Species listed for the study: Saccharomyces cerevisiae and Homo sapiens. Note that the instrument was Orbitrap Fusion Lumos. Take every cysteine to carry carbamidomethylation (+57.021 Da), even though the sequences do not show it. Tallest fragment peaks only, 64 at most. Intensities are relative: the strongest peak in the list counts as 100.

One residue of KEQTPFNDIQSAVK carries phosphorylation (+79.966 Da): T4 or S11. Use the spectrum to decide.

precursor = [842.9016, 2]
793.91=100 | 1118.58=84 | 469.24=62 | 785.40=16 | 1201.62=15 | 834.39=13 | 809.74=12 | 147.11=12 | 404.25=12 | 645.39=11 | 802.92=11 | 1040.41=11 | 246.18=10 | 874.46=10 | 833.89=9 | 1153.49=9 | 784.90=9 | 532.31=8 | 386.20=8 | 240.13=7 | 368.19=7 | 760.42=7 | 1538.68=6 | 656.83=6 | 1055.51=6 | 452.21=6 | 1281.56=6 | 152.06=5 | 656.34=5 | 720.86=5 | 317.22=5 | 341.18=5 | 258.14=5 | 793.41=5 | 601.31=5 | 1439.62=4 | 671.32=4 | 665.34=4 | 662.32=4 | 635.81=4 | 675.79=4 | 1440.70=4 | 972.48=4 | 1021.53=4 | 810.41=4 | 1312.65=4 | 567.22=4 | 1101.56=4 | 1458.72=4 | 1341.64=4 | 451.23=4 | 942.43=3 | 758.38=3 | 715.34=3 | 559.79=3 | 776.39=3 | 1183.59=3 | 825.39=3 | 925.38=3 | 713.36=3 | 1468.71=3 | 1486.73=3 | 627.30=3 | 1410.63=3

T4, not S11, is consistent with y4 at 404.25, y6 at 645.39 and y10 at 1118.58. T4 is the modified position, so the peptide reads KEQT[Phospho]PFNDIQSAVK.

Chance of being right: 0.99
What each peak is: y1 = 147.11; b2-H2O = 240.13; y2 = 246.18; b2 = 258.14; y3 = 317.22; b3-H2O = 368.19; b3 = 386.20; y4 = 404.25; b4-H3PO4 = 469.24; y5 = 532.31; y10++ = 559.79; b4 = 567.22; y11-H3PO4++ = 601.31; b11-H3PO4++ = 635.81; y6 = 645.39; y12-H3PO4++ = 665.34; b12-H3PO4++ = 671.32; b11-H2O++ = 675.79; b6-H3PO4 = 713.36; internal PFNDIQ = 715.34; b13-H3PO4++ = 720.86; y7 = 760.42; prec-H3PO4++ = 793.91; prec-H2O++ = 833.89; prec-NH3++ = 834.39; y8 = 874.46; b7 = 925.38; b8-H3PO4 = 942.43; y9 = 1021.53; b8 = 1040.41; b9-H3PO4 = 1055.51; y10-NH3 = 1101.56; y10 = 1118.58; b9 = 1153.49; y11-H3PO4 = 1201.62; b12-H3PO4 = 1341.64; y12-NH3 = 1410.63; b12 = 1439.62; b13-H3PO4 = 1440.70; y13-H3PO4 = 1458.72; b13 = 1538.68